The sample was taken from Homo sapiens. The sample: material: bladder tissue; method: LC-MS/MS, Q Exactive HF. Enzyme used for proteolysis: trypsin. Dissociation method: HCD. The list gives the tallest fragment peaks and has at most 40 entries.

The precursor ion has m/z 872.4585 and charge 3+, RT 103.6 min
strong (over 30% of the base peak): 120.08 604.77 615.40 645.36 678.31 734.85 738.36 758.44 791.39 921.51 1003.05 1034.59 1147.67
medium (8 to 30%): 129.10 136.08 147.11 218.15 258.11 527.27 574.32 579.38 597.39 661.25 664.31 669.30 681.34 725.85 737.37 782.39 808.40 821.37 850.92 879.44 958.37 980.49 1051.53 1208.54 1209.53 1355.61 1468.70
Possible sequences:
1. RAAGGGGPGGPGGSGDFLLIYLANLEAK | 0.90
Chemical formula: C116H183N33O36
Bond coverage: 13 of 27
Source protein: E3 ubiquitin-protein ligase CBL-C (CBLC, Q9ULV8)
Position in protein: 63-90
Protein's organism: Homo sapiens
Observed mass: 2614.354 Da
Residues the ladder does not order: R1-G7, P8-G9, P11-D16, N24-E26
Assigned peaks: [(147.11, "y1"), (218.15, "y2"), (574.32, "y5"), (645.36, "y6"), (758.44, "y7"), (921.51, "y8"), (1034.59, "y9"), (1147.67, "y10"), (527.27, "b7"), (681.34, "b9"), (738.36, "b10"), (1208.54, "b16"), (604.77, "b16++"), (1355.61, "b17"), (678.31, "b17++"), (1468.70, "b18"), (734.85, "b18++"), (791.39, "b19++"), (129.10, "y1-H2O"), (664.31, "b9-NH3"), (669.30, "b17-H2O++"), (725.85, "b18-H2O++"), (782.39, "b19-H2O++"), (120.08, "imm. F"), (136.08, "imm. Y")]